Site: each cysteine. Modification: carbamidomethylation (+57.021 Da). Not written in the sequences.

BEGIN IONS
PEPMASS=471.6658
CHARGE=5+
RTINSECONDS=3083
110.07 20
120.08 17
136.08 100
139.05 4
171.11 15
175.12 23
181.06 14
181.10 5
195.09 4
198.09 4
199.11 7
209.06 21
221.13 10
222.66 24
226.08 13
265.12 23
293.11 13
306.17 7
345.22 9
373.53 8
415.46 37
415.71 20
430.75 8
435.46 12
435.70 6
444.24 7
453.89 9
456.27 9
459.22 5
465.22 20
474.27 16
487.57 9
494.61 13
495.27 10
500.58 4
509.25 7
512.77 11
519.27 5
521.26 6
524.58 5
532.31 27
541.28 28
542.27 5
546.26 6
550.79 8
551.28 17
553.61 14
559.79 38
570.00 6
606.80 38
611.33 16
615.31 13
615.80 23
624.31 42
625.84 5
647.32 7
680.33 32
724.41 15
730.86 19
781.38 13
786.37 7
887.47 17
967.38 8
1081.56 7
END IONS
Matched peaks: immonium Y (136.08) | y13^3+ (532.31) | y1 (175.12) | y12^3+ (494.61) | y11^3+ (456.27) | b5 (647.32) | y14^3+ (570.00) | b4 (519.27)
Peptide call: RAYQQILDVLDENRRPVLR [90%]
Modified residues: none
Calculated mass: 2353.2979 Da
Precursor mass error: -2.2 ppm
Share of listed intensity explained: 19%
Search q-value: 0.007
Measured neutral mass: 2353.293 Da
Residues whose order the peaks leave open: R1-Q4, V9-L18

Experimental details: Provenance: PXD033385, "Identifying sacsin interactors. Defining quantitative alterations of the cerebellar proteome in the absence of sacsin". The study's record names Homo sapiens and Mus musculus. Recorded for this sample: strain: C57BL/6; material: cerebellum; genotype: wild type; extract: whole tissue lysate (8 M urea); method: Orbitrap Exploris 480. The proteins underwent trypsin digestion. Fragmentation = HCD.